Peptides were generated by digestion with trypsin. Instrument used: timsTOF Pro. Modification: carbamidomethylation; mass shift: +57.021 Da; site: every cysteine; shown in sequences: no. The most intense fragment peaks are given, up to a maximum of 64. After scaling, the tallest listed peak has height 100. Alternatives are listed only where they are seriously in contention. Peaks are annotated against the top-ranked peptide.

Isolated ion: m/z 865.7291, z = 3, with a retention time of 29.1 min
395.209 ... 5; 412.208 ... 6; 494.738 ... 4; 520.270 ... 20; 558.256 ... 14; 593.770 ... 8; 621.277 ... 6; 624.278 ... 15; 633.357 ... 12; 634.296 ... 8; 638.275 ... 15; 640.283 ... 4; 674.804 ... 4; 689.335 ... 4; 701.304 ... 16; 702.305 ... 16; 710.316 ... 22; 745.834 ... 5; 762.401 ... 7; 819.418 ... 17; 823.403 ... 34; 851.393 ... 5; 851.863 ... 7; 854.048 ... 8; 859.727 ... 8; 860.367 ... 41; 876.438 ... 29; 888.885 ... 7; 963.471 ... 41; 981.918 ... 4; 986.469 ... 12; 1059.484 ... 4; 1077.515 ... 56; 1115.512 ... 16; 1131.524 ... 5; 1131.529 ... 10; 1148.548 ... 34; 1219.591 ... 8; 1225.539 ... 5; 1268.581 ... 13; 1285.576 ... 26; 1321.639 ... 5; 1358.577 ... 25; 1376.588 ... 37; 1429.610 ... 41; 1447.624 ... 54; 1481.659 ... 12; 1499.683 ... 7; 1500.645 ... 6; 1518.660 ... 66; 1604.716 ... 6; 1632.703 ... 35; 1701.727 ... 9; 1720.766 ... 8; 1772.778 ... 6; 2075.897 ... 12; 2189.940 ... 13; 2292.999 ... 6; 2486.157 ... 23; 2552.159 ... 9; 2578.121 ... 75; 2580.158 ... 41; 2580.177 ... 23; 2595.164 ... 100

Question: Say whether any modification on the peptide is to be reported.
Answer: Nope.

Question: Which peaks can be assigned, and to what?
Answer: 520.270 -> y(5) | 633.357 -> y(6) +I | 762.401 -> y(7) +E | 819.418 -> y(8) +G | 876.438 -> y(9) +G | 963.471 -> y(10) +S | 1077.515 -> y(11) +N | 1148.548 -> y(12) +A | 1219.591 -> y(13) +A | 1772.778 -> y(17) | 395.209 -> b(3) +THR | 710.316 -> b(6) +DEA | 823.403 -> b(7) +I | 412.208 -> b(7)++ | 986.469 -> b(8) +Y | 1115.512 -> b(9) +E | 558.256 -> b(9)++ | 638.275 -> b(10)++ +C | 1376.588 -> b(11) +T | 1447.624 -> b(12) +A | 1518.660 -> b(13) +A | 1632.703 -> b(14) +N | 860.367 -> b(15)++ +S | 888.885 -> b(16)++ +G | 981.918 -> b(18)++ +GE | 2075.897 -> b(19) +I | 2189.940 -> b(20) +N | 1131.529 -> y(12)-NH3 | 621.277 -> b(5)-H2O | 1358.577 -> b(11)-H2O | 1429.610 -> b(12)-H2O | 1500.645 -> b(13)-H2O | 1701.727 -> b(15)-H2O | 851.863 -> b(15)-NH3++ | 1604.716 -> a(14) | 859.727 -> precursor-H2O+++ | 2595.164 -> precursor

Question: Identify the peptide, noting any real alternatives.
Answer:
#1 THRDEAIYECTAANSGGEINTSAK (confidence 0.99)

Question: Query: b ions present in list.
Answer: b3, b6, b7, b8, b9, b10, b11, b12, b13, b14, b15, b16, b18, b19 and b20.

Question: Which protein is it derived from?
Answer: Receptor-type tyrosine-protein phosphatase F (LOC106569653, A0ABM3CV27, Salmo salar), residues 102 to 125.

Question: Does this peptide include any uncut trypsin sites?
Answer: 1 found, after R3.

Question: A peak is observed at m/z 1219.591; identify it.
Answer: m/z 1219.591 represents y(13), namely the last 13 residues (AANSGGEINTSAK), charge 1+.